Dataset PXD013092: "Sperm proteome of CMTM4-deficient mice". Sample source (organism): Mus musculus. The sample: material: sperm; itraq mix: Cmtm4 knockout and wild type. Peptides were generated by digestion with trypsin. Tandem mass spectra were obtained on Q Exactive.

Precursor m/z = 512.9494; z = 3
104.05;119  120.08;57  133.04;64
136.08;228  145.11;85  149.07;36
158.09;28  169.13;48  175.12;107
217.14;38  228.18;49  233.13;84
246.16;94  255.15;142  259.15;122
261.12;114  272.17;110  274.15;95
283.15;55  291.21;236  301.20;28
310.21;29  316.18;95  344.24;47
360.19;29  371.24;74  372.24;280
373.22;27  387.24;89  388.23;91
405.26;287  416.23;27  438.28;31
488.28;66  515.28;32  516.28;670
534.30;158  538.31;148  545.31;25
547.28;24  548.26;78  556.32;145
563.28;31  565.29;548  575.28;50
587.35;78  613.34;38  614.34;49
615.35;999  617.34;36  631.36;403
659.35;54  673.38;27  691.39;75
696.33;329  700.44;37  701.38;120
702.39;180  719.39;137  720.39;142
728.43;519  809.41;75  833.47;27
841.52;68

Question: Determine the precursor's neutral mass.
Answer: Applying (m/z − 1.00728) × 3 yields 1535.826 Da.

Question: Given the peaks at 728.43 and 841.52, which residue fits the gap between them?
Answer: The peaks are 113.09 apart, matching leucine or isoleucine (L/I) with residue mass 113.08.

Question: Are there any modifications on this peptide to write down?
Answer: Yes, as follows: an iTRAQ 4-plex tag on the N-terminus, carbamidomethylation on C8 and an iTRAQ 4-plex tag on K10.

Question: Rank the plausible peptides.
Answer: [iTRAQ4plex]-ELEVLLMC[Carbamidomethyl]NK[iTRAQ4plex] - 99%

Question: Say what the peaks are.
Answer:
immonium M 104.05
immonium C(cam) 133.04
cleaved tag 145.11
a1 246.16
b1 274.15
y3++ 283.15
y1 291.21
b2 387.24
y2-NH3 388.23
y2 405.26
a3 488.28
b3 516.28
y3-H2O 547.28
y3-NH3 548.26
y3 565.29
a4 587.35
b4 615.35
y4 696.33
a5 700.44
b5 728.43
y5 809.41
b6 841.52

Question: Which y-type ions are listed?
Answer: y1, y2, y3, y4 and y5.

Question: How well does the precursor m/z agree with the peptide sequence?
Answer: m/z (calc) = 512.9504; error = -2.0 ppm.

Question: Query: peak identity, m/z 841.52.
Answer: m/z 841.52: b6, the first 6 residues (ELEVLL), charge 1+.

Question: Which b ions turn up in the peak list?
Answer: b1, b2, b3, b4, b5 and b6.